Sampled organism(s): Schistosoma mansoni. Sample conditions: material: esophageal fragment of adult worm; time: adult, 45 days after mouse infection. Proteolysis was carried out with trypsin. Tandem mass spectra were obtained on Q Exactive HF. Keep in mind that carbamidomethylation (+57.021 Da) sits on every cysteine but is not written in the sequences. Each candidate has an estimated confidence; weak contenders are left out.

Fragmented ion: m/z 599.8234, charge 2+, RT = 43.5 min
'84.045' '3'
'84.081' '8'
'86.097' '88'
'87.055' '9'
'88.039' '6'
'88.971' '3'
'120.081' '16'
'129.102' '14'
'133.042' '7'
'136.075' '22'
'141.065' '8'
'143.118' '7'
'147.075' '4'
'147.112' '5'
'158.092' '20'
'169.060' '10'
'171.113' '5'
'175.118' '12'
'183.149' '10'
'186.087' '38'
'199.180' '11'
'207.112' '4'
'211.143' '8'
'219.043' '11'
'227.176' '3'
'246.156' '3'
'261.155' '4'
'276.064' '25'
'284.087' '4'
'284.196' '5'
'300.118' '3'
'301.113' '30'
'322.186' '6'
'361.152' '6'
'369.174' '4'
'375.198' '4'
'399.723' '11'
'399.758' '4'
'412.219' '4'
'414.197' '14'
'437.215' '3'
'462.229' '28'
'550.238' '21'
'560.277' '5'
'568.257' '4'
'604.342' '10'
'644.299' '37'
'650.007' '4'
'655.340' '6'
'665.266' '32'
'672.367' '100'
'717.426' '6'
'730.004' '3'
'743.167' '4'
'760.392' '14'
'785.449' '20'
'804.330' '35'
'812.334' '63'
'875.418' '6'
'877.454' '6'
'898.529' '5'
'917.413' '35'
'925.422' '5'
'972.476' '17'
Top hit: NADLLPISNNK, firm
Modified residues: none; Chemical formula: C51H87N15O18; Monoisotopic mass: 1197.6354 Da; Matched intensity: 47%; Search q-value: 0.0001; Protein: Synapse formation protein (G4VSB8); Position in protein: 57-67; Organism: Schistosoma mansoni; Residues the ladder does not order: N1-A2, P6-I7
Fragment annotation:
'84.045' '3' unknown
'84.081' '8' Imm-K-NH3
'86.097' '88' Imm-L/I
'87.055' '9' a1+
'88.039' '6' Imm-D
'88.971' '3' unknown
'120.081' '16' unknown
'129.102' '14' y1-H2O+
'133.042' '7' unknown
'136.075' '22' unknown
'141.065' '8' unknown
'143.118' '7' unknown
'147.075' '4' unknown
'147.112' '5' y1+
'158.092' '20' a2+
'169.060' '10' b2-NH3+
'171.113' '5' unknown
'175.118' '12' unknown
'183.149' '10' LP-CO internal
'186.087' '38' b2+
'199.180' '11' unknown
'207.112' '4' unknown
'211.143' '8' LP internal
'219.043' '11' unknown
'227.176' '3' unknown
'246.156' '3' unknown
'261.155' '4' y2+
'276.064' '25' unknown
'284.087' '4' b3-NH3+
'284.196' '5' unknown
'300.118' '3' unknown
'301.113' '30' b3+
'322.186' '6' unknown
'361.152' '6' unknown
'369.174' '4' unknown
'375.198' '4' y3+
'399.723' '11' unknown
'399.758' '4' unknown
'412.219' '4' PISN internal
'414.197' '14' b4+
'437.215' '3' unknown
'462.229' '28' y4+
'550.238' '21' unknown
'560.277' '5' unknown
'568.257' '4' unknown
'604.342' '10' unknown
'644.299' '37' unknown
'650.007' '4' unknown
'655.340' '6' y6-NH3+
'665.266' '32' unknown
'672.367' '100' y6+
'717.426' '6' unknown
'730.004' '3' unknown
'743.167' '4' unknown
'760.392' '14' unknown
'785.449' '20' y7+
'804.330' '35' unknown
'812.334' '63' unknown
'875.418' '6' unknown
'877.454' '6' unknown
'898.529' '5' y8+
'917.413' '35' unknown
'925.422' '5' unknown
'972.476' '17' unknown
Likely also present: LIPDSIAQDAR [z=2] - y1+ (175.118), b2+ (227.176), y2+ (246.156), y5+ (560.277), y7+ (760.392), y8+ (875.418), y9+ (972.476)